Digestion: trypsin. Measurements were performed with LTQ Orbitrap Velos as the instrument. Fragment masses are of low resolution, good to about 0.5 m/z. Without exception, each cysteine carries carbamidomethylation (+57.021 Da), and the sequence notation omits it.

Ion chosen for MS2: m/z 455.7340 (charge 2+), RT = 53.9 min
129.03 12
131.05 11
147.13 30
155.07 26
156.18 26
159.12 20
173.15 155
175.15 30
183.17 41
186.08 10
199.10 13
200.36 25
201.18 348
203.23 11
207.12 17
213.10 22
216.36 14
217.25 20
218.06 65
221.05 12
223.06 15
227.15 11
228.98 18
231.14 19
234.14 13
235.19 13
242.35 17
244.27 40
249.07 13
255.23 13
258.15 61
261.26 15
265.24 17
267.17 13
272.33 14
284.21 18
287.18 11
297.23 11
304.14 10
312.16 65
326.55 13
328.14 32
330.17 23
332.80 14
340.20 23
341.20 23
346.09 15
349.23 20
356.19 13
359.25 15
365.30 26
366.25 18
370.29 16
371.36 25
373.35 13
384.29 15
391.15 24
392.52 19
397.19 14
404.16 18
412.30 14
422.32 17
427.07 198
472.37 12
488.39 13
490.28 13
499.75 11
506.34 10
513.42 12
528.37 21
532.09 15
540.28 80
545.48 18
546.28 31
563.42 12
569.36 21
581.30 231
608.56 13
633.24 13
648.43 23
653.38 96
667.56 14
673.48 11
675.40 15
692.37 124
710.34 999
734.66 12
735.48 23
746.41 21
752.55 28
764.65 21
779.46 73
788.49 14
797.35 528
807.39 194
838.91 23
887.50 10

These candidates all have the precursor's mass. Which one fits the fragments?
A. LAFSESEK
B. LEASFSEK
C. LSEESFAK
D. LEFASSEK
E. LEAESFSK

Option C. b and y ions matched in the spectrum: 3 for A, 4 for B, 10 for C, 4 for D and 4 for E.

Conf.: 99%
Ion assignments:
* 147.13 = y1
* 218.06 = y2
* 365.30 = y3
* 581.30 = y5
* 710.34 = y6
* 797.35 = y7
* 201.18 = b2
* 330.17 = b3
* 546.28 = b5
* 692.37 = y6-H2O
* 779.46 = y7-H2O
* 183.17 = b2-H2O
* 312.16 = b3-H2O
* 528.37 = b5-H2O
* 746.41 = b7-H2O
* 173.15 = a2